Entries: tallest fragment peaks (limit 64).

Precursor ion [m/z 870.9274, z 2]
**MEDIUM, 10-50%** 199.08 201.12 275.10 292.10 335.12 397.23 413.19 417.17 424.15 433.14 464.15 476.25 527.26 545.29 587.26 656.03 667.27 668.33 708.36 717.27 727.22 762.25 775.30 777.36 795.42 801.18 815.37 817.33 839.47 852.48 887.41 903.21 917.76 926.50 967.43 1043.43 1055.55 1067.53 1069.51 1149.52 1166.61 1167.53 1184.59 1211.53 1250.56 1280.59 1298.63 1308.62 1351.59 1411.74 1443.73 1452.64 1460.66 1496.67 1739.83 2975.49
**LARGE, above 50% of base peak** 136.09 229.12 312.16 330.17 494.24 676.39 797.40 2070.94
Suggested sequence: LDTLNEESYKDSTLI
Estimated probability: 0.99
Lower-ranked matches: -
Precursor mass error: -3.6 ppm; Matched intensity: 33%; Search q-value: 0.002; Protein: 14-3-3 protein beta/alpha (YWHAB, P31946); Protein positions: 205-219; Precursor neutral mass: 1739.840 Da; Order not fixed by the main ion series: L1-D2, K10-D11, S12-T13
Annotation: 676.39: y6; 839.47: y7; 926.50: y8; 1055.55: y9; 1184.59: y10; 1298.63: y11; 229.12: b2; 330.17: b3; 815.37: b7; 1308.62: b11; 1496.67: b13; 1167.53: y10-NH3; 1280.59: y11-H2O; 312.16: b3-H2O; 668.33: b6-H2O; 201.12: a2

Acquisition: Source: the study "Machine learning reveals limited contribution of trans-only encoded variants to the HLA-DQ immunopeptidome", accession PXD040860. Derived from Homo sapiens. Sample conditions: run type: fraction series; material: HLA-homozygous B lymphoblastoid cells; medium: RPMI with 15% fetal bovine serum and sodium pyruvate; extract: HLA-DQ-bound peptides (SPVL3 antibody affinity eluate); fraction: RP-HPLC fraction 21. Protease: none. Analysis was carried out on TripleTOF 5600.